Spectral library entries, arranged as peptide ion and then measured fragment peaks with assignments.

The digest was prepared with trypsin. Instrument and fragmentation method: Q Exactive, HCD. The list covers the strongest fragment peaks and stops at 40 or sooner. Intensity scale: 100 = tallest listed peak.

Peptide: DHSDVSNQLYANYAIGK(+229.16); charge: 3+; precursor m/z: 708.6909
- 120.081 | 9
- 133.086 | 20
- 136.075 | 77 immonium Y
- 175.119 | 12
- 176.159 | 9
- 188.159 | 11
- 207.112 | 4 internal YA-CO
- 211.107 | 11
- 225.098 | 8 a2
- 230.170 | 100 whole tag
- 235.107 | 8 internal YA
- 239.101 | 6
- 248.180 | 9
- 250.118 | 8
- 253.093 | 26 b2
- 272.160 | 4
- 303.177 | 22
- 315.258 | 7
- 340.124 | 7 b3
- 343.253 | 11
- 354.129 | 7
- 359.212 | 9
- 376.275 | 59 y1
- 380.228 | 4
- 433.296 | 64 y2
- 442.180 | 4 b8²⁺
- 447.312 | 8
- 455.152 | 16 b4
- 473.327 | 7
- 504.243 | 9
- 523.343 | 25
- 546.381 | 39 y3
- 554.219 | 17 b5
- 617.417 | 22 y4
- 621.344 | 19
- 636.427 | 7
- 676.874 | 10 y10-NH3²⁺
- 732.403 | 29
- 883.354 | 16 b8
- 996.436 | 8 b9
Match probability: 99%